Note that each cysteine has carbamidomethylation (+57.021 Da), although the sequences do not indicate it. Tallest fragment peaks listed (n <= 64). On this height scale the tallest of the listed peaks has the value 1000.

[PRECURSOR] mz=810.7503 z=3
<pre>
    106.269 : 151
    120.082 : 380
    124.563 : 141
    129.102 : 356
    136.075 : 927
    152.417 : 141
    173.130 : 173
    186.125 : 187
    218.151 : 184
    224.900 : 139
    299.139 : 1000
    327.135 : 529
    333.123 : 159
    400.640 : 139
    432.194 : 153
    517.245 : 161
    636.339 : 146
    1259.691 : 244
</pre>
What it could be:
- YYVSMNVADKPGVLSAVAAEFAK (60%)
Observed mass: 2429.229 Da
Matched peaks: 120.082 (Imm-F), 129.102 (y1-H2O), 136.075 (Imm-Y), 218.151 (y2), 299.139 (a2), 327.135 (b2), 333.123 (int. SMN), 432.194 (int. VSMN), 636.339 (y6), 1259.691 (y13)

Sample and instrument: This sample is of Mycobacterium tuberculosis origin. Sample conditions: material: cells; medium: Middlebrook 7H9 with OADC; extract: whole-cell lysate, in-gel trypsin digest. Proteolytic enzyme: trypsin. Source instrument: Q Exactive.